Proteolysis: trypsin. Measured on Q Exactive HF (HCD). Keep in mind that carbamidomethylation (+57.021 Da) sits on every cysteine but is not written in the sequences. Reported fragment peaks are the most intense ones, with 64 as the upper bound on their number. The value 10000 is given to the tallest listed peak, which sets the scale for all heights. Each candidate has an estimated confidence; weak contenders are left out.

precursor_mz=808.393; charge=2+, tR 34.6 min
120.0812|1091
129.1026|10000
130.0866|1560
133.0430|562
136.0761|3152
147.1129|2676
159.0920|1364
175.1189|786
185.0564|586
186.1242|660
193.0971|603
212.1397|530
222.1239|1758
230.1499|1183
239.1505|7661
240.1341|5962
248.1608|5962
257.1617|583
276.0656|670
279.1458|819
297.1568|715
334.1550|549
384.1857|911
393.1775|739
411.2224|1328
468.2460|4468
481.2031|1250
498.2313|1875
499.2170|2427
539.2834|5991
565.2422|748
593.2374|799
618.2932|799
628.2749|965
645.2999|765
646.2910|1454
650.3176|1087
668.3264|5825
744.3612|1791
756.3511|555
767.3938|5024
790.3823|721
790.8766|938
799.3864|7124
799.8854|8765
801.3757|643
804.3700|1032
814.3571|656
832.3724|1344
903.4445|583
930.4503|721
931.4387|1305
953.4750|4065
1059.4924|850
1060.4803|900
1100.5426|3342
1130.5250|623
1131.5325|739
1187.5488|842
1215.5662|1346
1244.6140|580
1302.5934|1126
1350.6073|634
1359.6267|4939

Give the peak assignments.
147.1129 is y1 +K; 248.1608 is y2 +T; 411.2224 is y3 +Y; 468.2460 is y4 +G; 539.2834 is y5 +A; 668.3264 is y6 +E; 767.3938 is y7 +V; 953.4750 is y8 +W; 1100.5426 is y9 +F; 1215.5662 is y10 +D; 1302.5934 is y11 +S; 1359.6267 is y12 +G; 744.3612 is y13++ +K; 257.1617 is b2 +QK; 129.1026 is y1-H2O; 130.0866 is y1-NH3; 230.1499 is y2-H2O; 650.3176 is y6-H2O; 239.1505 is b2-H2O; 240.1341 is b2-NH3; 297.1568 is b3-NH3; 384.1857 is b4-NH3; 498.2313 is b5-H2O; 499.2170 is b5-NH3; 645.2999 is b6-H2O; 930.4503 is b8-H2O; 931.4387 is b8-NH3; 1059.4924 is b9-H2O; 1060.4803 is b9-NH3; 1130.5250 is b10-H2O; 1187.5488 is b11-H2O; 1350.6073 is b12-H2O; 799.3864 is precursor-H2O++; 799.8854 is precursor-NH3++; 186.1242 is int. KG; 334.1550 is int. FW; 393.1775 is int. AGYT; 120.0812 is immonium F; 136.0761 is immonium Y; 159.0920 is immonium W; 1131.5325 is b10-H2O isotope

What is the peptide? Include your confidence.
QKGSDFWVEAGYTK (confidence 99%)

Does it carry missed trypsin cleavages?
1 in total, after K2.

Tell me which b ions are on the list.
b2.

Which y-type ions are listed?
y1, y2, y3, y4, y5, y6, y7, y8, y9, y10, y11, y12 and y13.

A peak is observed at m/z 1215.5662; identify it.
The ion y10 accounts for m/z 1215.5662: the last 10 residues (DFWVEAGYTK), charge 1+.